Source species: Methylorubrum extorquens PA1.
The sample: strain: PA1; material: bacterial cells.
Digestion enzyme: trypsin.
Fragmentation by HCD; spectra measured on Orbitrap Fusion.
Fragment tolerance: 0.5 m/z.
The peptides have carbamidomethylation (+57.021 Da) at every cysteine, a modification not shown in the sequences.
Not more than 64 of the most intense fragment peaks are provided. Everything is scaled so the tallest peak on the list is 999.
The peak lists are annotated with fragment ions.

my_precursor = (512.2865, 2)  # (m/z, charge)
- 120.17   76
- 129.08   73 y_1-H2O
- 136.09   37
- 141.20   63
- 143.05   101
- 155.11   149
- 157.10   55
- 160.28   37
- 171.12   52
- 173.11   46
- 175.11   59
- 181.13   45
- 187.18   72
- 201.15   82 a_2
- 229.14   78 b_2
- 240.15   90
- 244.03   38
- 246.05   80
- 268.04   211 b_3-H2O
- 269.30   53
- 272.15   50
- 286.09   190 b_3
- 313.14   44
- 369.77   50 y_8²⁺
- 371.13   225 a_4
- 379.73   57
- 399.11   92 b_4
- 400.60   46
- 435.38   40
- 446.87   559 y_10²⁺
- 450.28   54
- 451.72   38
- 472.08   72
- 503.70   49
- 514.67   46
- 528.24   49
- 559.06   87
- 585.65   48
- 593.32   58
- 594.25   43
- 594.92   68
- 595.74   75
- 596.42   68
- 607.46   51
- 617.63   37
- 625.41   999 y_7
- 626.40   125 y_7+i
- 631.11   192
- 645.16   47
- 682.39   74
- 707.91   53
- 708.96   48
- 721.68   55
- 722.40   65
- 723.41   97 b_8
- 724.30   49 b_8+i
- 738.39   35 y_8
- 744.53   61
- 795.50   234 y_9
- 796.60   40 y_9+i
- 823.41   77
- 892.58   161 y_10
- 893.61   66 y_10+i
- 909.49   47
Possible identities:
* MPGLPGLGGPK, probability 0.99
Modified residues: none
Chemical formula: C46H78N12O12S
Calculated mass: 1022.5583 Da
Matched intensity: 54%
Bonds covered: 5 of 10
Protein's organism: Methylorubrum extorquens